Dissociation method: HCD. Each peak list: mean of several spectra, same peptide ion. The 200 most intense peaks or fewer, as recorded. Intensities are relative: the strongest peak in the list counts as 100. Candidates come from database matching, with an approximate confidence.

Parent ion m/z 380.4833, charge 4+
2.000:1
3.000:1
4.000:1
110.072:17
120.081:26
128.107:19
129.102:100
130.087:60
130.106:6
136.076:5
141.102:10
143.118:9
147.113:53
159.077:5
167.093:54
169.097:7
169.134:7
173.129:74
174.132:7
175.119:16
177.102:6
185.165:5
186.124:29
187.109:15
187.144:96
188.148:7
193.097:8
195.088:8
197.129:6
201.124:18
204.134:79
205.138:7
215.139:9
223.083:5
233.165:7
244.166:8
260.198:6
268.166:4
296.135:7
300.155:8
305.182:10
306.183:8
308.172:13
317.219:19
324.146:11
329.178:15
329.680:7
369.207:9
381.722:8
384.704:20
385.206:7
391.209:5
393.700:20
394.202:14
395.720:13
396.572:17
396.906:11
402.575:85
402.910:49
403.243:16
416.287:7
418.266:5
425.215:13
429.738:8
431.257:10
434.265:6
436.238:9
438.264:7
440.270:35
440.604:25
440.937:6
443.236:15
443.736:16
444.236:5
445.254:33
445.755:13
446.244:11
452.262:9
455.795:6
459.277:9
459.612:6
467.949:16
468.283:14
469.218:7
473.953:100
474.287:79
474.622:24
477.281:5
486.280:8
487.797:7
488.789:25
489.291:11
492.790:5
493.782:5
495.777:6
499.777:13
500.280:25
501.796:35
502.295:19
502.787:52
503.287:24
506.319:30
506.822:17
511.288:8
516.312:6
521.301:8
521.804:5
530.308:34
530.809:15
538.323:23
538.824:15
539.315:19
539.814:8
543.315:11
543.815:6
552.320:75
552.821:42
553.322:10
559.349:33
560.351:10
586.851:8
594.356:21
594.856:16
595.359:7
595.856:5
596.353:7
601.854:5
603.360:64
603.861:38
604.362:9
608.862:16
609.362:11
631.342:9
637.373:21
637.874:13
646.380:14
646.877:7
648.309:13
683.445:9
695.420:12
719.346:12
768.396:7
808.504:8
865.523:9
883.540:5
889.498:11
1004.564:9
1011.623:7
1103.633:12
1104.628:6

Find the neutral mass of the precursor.
Neutral mass = 4 × (m/z − 1.00728) = 1517.904 Da.

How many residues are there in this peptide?
14 amino acid residues.

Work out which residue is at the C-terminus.
K (lysine).

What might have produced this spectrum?
1) VTIH(+57.02)TARPGIVIGK (confidence 0.99)

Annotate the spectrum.
110.072  immonium H
129.102  y1-H2O
130.087  y1-NH3
130.106  y1-H2O 13C
147.113  y1
173.129  a2
174.132  a2 13C
186.124  y2-H2O
187.109  y2-NH3
187.144  internal TI-CO
188.148  internal TI-CO 13C
197.129  internal TI-H2O
201.124  b2
204.134  y2
205.138  y2 13C
215.139  internal TI
268.166  internal PGI
296.135  internal H(+57.02)T
308.172  internal IH(+57.02)
317.219  y3
402.575  y11(3+)
402.910  y11(3+) 13C
403.243  y11(3+) 13C2
416.287  y4
440.270  y12(3+)
440.604  y12(3+) 13C
440.937  y12(3+) 13C2
455.795  y9(2+)
473.953  y13(3+)
474.287  y13(3+) 13C
474.622  y13(3+) 13C2
495.777  b9(2+)
506.319  y10(2+)
506.822  y10(2+) 13C
543.315  b10-H2O(2+)
543.815  b10-H2O(2+) 13C
552.320  b10(2+)
552.821  b10(2+) 13C
553.322  b10(2+) 13C2
594.356  y11-H2O(2+)
594.856  y11-H2O(2+) 13C
595.359  y11-H2O(2+) 13C2
595.856  y11-H2O(2+) 13C3
601.854  b11(2+)
603.360  y11(2+)
603.861  y11(2+) 13C
604.362  y11(2+) 13C2
683.445  y7
1011.623  y10
1103.633  b10
1104.628  b10 13C